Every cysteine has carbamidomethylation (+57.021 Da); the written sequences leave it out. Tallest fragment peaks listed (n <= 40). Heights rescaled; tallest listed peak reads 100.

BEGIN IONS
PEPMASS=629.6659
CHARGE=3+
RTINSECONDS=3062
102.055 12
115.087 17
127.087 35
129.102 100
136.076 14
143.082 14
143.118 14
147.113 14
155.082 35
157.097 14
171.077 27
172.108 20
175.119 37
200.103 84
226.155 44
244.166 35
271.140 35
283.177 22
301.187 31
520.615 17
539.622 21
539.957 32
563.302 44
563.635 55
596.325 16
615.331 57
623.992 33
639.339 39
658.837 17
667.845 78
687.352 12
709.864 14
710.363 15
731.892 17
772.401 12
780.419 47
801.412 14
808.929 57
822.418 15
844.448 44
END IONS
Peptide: [Carbamyl]-GVAGPKGPAGERGSPGPAGPK [very strong]
Molecular formula: C80H131N27O26
Explained intensity: 80%
Source protein: Collagen alpha-1(I) chain (COL1A1, P02452)
Protein's organism: Homo sapiens
Observed mass: 1885.976 Da
Residues the ladder does not order: P8-G16, P17-A18
Fragment ions:
ion	m/z
y1-H2O	129.102
b2	200.103
y15 2+	667.845
y18 2+	808.929
y19 3+ isotope	563.635
y17 2+	780.419
y2-H2O	226.155
y19 2+	844.448
y19 3+	563.302
y14 2+	639.339
int(GP)	155.082
b3	271.140
y2	244.166
int(GP-CO)	127.087
p-NH3 3+	623.992
y18 3+ isotope	539.957
y3	301.187
y3-H2O	283.177
y18 3+	539.622
a2	172.108
y16 2+	731.892
y15-H2O 2+	658.837
y20 3+	596.325
b16 2+ isotope	710.363
b19 2+	822.418
y1	147.113
b16 2+	709.864
imm. E	102.055

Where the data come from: The sample derives from Homo sapiens. Sample details: method: Q Exactive, nanoUPLC C18, data-dependent MS/MS; material: archaeological dental calculus; extract: FASP tryptic peptides. Fragmentation | HCD.